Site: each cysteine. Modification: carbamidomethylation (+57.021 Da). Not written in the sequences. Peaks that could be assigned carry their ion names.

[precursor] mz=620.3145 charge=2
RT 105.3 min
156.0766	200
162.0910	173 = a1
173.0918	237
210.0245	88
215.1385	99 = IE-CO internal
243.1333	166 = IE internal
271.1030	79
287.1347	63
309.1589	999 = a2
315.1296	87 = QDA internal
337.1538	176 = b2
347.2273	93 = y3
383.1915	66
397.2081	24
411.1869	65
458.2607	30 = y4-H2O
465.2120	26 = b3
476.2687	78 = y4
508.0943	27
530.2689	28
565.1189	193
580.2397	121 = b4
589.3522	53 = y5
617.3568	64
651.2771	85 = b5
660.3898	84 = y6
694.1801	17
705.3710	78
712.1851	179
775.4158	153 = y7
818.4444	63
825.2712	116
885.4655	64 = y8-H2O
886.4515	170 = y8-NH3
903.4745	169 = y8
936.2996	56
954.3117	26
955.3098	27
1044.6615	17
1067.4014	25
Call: [Delta:H(2)C(2)]-YFQDAIETVK, probability 85%; alternatively other, probability 15%
Modifications: an acetaldehyde adduct on the N-terminus | Theoretical neutral mass: 1238.6183 Da | Matched intensity: 62% | Bond coverage: 6 of 9 | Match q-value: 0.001 | Source protein: Type-4 ice-structuring protein LS-12 (AFP4, B5XDA4) | Location: 37-46 | Species: Salmo salar | Residues the ladder does not order: Y1-F2, T8-K10

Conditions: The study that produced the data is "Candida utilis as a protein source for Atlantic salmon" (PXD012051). Sample organism: Salmo salar. Digestion: trypsin. Acquired on Q Exactive.